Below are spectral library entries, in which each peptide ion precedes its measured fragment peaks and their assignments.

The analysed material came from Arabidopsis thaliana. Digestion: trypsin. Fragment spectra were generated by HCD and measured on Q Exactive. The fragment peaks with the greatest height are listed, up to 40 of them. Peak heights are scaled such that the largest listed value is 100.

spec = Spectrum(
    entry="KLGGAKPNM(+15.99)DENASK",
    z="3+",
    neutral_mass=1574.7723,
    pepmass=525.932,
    msms=[(129.102, 100, "y1-H2O"), (130.087, 6, "y1-NH3"), (147.113, 8, "y1"), (197.165, 9), (200.139, 4, "internal-AK"), (216.134, 3, "y2-H2O"), (224.176, 4, "b2-H2O"), (225.159, 3, "b2-NH3"), (234.145, 9, "y2"), (242.186, 3, "b2"), (271.176, 2), (296.172, 2), (299.172, 2, "internal-LGGA"), (305.181, 3, "y3"), (419.225, 3, "y4"), (427.266, 3, "b5"), (498.924, 4), (504.599, 8, "parent-CH4SO 3+"), (511.216, 2, "y9 2+"), (520.259, 6, "parent-NH3 3+"), (548.265, 3, "y5"), (555.362, 3, "b6"), (575.259, 2, "y10 2+"), (627.293, 2, "b12-H2O 2+"), (635.804, 18, "y13-CH4SO 2+"), (658.795, 2, "y13-H2O 2+"), (659.294, 2, "y13-NH3 2+"), (663.295, 4, "y6"), (667.803, 32, "y13 2+"), (671.823, 2, "b13 2+"), (683.830, 2), (692.347, 15, "y14-CH4SO 2+"), (715.338, 2, "b14 2+"), (724.348, 22, "y14 2+"), (729.833, 2), (746.332, 2, "y7-CH4SO"), (924.359, 2, "y8"), (957.425, 13, "y9-CH4SO"), (1021.427, 17, "y9"), (1143.504, 2)]
)
ID confidence: 99%

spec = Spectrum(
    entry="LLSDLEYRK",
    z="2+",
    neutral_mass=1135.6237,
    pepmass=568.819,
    msms=[(120.081, 12), (129.102, 14, "y1-H2O"), (130.086, 7, "y1-NH3"), (136.076, 20, "Imm-Y"), (143.118, 19), (147.113, 13, "y1"), (171.112, 6), (175.119, 13), (183.148, 6), (199.180, 69, "a2"), (200.140, 15), (201.123, 10, "internal-LS"), (216.098, 6), (227.175, 21, "b2"), (233.165, 5), (245.095, 5), (279.135, 11), (331.176, 6), (354.707, 5, "y5 2+"), (403.205, 19), (451.226, 8), (455.734, 16, "y7 2+"), (466.276, 12, "y3"), (482.726, 6), (483.227, 21), (502.274, 11), (512.275, 11, "y8 2+"), (517.295, 8), (551.312, 8), (595.322, 12, "y4"), (665.330, 8), (708.401, 19, "y5"), (763.359, 5), (782.369, 11), (823.436, 10, "y6"), (892.452, 5, "y7-H2O"), (901.444, 5), (910.462, 100, "y7"), (965.453, 5), (1023.543, 10, "y8")]
)
ID confidence: 99%

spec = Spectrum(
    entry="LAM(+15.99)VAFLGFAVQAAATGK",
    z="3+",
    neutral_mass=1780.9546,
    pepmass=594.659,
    msms=[(120.081, 100, "Imm-F"), (123.080, 9), (129.102, 6, "y1-H2O"), (133.086, 8), (143.118, 7, "internal-VA-CO"), (147.113, 6, "y1"), (171.113, 5, "internal-VA"), (204.133, 15, "y2"), (219.113, 6, "internal-AF"), (228.133, 7, "internal-VQ"), (276.134, 5, "internal-GFA"), (285.009, 6), (305.181, 20, "y3"), (314.674, 6, "y7-H2O 2+"), (318.146, 6, "internal-AM(+15.99)V"), (332.163, 7, "b3"), (355.070, 17), (357.069, 16), (359.296, 25), (373.214, 6, "y8 2+"), (376.217, 15, "y4"), (447.253, 22, "y5"), (502.271, 11, "b5"), (518.292, 37, "y6"), (585.337, 7, "b6-CH4SO"), (597.561, 13), (604.315, 6), (612.943, 9), (628.340, 7, "y7-H2O"), (629.325, 24, "y7-NH3"), (646.351, 44, "y7"), (649.334, 16, "b6"), (745.419, 31, "y8"), (791.440, 7), (801.425, 6, "b8-H2O"), (816.456, 18, "y9"), (817.449, 9), (819.443, 34, "b8"), (966.501, 8, "b9"), (1020.535, 9, "y11")]
)
ID confidence: 99%

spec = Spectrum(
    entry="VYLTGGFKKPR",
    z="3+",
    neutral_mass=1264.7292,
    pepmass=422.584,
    msms=[(120.081, 22, "Imm-F"), (129.102, 54), (130.086, 27), (136.076, 100, "Imm-Y"), (143.118, 11), (145.097, 17), (147.112, 74), (157.133, 13), (170.060, 22), (175.119, 54, "y1"), (185.165, 21), (199.180, 21), (201.123, 24), (235.144, 53, "a2"), (244.165, 12), (249.123, 19), (249.159, 28), (263.139, 15, "b2"), (272.171, 14, "y2"), (274.681, 13), (276.154, 13), (277.118, 16), (309.119, 22), (322.187, 45), (395.240, 21, "y7 2+"), (419.730, 15), (435.270, 27), (445.763, 58, "y8 2+"), (472.287, 12), (502.305, 56, "y9 2+"), (527.276, 17), (583.836, 33, "y10 2+"), (607.318, 12), (616.372, 16), (657.292, 13), (701.394, 17), (730.411, 22), (781.326, 17), (789.473, 23, "y7"), (890.523, 22, "y8")]
)
ID confidence: 99%

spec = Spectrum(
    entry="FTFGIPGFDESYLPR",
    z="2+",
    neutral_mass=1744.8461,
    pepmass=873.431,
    msms=[(120.081, 23, "Imm-F"), (131.168, 3), (136.075, 5, "Imm-Y"), (155.081, 3, "internal-PG"), (161.092, 5), (175.119, 3, "y1"), (187.144, 3), (189.086, 4), (205.097, 4, "internal-FG"), (221.128, 5, "a2"), (231.113, 5, "b2-H2O"), (249.123, 7, "b2"), (272.171, 5, "y2"), (290.187, 3), (306.144, 8, "internal-TFG"), (315.129, 3), (317.184, 4), (318.182, 4, "internal-FGI"), (378.181, 3, "b3-H2O"), (391.234, 3), (401.219, 5), (419.227, 5, "internal-TFGI"), (425.219, 3, "a4"), (435.201, 5, "b4-H2O"), (453.212, 16, "b4"), (460.226, 3), (538.301, 10), (548.287, 5, "b5-H2O"), (590.786, 13, "y10 2+"), (635.349, 5, "y5"), (764.394, 8, "y6"), (879.421, 4, "y7"), (989.972, 4), (990.474, 8), (997.984, 3), (1017.511, 4), (1024.537, 3), (1083.514, 5, "y9"), (1180.561, 100, "y10"), (1350.654, 5, "y12")]
)
ID confidence: 99%